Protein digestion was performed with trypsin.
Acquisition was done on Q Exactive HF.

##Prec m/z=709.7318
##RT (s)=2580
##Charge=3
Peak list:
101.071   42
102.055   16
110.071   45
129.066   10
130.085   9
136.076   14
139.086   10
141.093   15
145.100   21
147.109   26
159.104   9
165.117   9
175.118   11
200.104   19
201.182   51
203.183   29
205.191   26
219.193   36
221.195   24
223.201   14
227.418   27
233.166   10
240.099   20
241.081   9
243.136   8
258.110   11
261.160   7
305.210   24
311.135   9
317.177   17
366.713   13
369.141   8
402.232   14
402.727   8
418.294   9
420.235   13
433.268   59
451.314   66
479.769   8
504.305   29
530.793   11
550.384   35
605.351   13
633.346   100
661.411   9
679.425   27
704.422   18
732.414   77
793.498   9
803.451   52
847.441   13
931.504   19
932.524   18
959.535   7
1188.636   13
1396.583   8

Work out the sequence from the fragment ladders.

Precursor at m/z 709.7318 and 3+, hence neutral mass 2126.174 Da.

y series, read from the C-terminus, beginning at water plus a proton (19.018):
y1 451.314: +432.296 = K(+304.21)
y2 550.384: +99.070 = V
y3 679.425: +129.041 = E
Last y ion to MH+: 1447.76 = a gap of unknown composition

b ladder, starting at 1.007 for a proton, read from the N-terminus:
b1 433.268: +432.261 = Q with the terminal +304.21
b2 504.305: +71.037 = A
b3 633.346: +129.041 = E
b4 732.414: +99.068 = V
b5 803.451: +71.037 = A
b6 931.504: +128.053 = Q

b 931.504 plus y 679.425 differs from the neutral mass plus two protons by 517.26 = a gap of unknown composition

So far the sequence reads [iTRAQ8plex]-QAEVAQ(517.26 Da)EVK[iTRAQ8plex], with masses in place of the unread parts.

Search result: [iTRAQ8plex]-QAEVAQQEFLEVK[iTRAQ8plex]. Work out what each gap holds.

517.26: QEFL, 517.254 by calculation
Whole peptide: calculated 2126.183 Da, measured 2126.174.

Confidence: 99%
Assignments:
b_3	633.346
b_4	732.414
y_1	451.314
b_1	433.268
b_5	803.451
imm. Q	101.071
y_2	550.384
b_2	504.305
y_3	679.425
tag ion	305.210
b_6	931.504
internal AQ	200.104
a_4	704.422
imm. E	102.055
a_3	605.351
y_3-18	661.411
internal FL	261.160